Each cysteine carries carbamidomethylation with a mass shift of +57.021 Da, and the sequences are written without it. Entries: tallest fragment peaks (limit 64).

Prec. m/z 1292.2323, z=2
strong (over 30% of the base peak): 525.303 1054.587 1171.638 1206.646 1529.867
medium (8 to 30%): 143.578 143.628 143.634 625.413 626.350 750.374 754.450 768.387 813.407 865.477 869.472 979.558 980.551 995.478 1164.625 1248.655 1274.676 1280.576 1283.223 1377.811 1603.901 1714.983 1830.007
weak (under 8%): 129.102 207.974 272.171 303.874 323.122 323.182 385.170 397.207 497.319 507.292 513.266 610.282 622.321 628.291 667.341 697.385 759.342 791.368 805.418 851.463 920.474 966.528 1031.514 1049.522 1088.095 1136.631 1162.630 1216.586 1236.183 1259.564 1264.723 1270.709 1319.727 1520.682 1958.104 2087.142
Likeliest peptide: LKPATDKDGKPLLPEPEEKPKPR
Certainty: 0.99
Runners-up: none
Mass error: +2.7 ppm; Cleavages seen: 12 of 22; Source protein: Calpastatin (CAST, P20810); Species: Homo sapiens; Neutral mass: 2582.450 Da
Peak assignments: y2 at 272.171 | int. PATD at 385.170 | y4 at 497.319 | int. PATDK at 513.266 | y5 at 625.413 | b6 at 626.350 | int. PATDKD at 628.291 | b7 at 754.450 | b8-18 at 851.463 | b8 at 869.472 | y17(2+) at 979.558 | y8 at 980.551 | b10 at 1054.587 | y21-18(2+) at 1162.630 | y21(2+) at 1171.638 | y10 at 1206.646 | b12 at 1264.723 | precursor-18(2+) at 1283.223 | y11 at 1319.727 | b13 at 1377.811 | y13 at 1529.867 | b15 at 1603.901 | y15 at 1714.983 | b17 at 1830.007 | y17 at 1958.104 | b19 at 2087.142

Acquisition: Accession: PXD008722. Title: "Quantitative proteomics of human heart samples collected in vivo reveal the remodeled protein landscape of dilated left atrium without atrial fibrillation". Sample from Homo sapiens. The sample: material: right atrium biopsy; clinical group: mitral valve regurgitation; fraction: 10. Protein cleavage by trypsin. Mass spectrometer: Q Exactive. Fragmentation method: HCD.